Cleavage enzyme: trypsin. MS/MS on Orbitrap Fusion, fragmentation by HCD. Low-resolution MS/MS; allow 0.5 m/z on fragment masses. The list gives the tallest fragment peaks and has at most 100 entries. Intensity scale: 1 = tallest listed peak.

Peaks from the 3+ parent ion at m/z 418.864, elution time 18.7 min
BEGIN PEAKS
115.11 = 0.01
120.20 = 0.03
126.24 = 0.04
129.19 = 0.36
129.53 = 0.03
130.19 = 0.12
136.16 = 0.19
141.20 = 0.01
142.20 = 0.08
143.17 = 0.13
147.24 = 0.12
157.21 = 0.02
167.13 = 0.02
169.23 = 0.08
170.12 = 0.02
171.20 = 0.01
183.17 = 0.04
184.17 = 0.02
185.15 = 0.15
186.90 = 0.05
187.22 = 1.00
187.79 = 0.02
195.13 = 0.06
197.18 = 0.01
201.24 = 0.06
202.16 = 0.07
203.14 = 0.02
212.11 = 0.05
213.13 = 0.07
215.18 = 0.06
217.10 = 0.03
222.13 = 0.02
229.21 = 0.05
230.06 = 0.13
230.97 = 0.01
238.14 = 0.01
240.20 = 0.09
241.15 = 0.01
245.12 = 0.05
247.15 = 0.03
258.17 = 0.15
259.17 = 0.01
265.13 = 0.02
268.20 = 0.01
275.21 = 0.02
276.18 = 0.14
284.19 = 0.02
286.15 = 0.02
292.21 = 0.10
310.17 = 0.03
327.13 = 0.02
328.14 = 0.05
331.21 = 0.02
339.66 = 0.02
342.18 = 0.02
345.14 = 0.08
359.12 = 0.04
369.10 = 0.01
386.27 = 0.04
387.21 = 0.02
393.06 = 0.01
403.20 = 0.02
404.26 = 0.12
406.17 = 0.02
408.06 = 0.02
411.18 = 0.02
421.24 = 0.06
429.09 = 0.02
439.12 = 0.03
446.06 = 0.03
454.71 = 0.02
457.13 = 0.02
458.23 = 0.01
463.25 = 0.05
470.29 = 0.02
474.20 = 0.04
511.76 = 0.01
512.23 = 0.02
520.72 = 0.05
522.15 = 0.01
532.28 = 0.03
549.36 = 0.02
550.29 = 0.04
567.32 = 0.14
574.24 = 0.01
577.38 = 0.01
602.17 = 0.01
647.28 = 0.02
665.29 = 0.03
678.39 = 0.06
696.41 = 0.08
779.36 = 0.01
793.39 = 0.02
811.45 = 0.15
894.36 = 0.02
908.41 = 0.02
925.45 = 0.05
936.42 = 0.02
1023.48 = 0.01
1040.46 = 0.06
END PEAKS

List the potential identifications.
#1 TLDNDEYKEK, very high

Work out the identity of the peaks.
y1 147.24, y2 276.18, y3 404.26, y4 567.32, y4++ 284.19, y5 696.41, y6 811.45, y7 925.45, y7++ 463.25, y8 1040.46, y8++ 520.72, b2 215.18, y1-H2O 129.19, y2-H2O 258.17, y3-H2O 386.27, y4-NH3 550.29, y5-H2O 678.39, y7-NH3 908.41, a2 187.22, Imm-Y 136.16

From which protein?
Serine hydroxymethyltransferase (AB1Y20_004229, A0AB34J648), residues 449 to 458.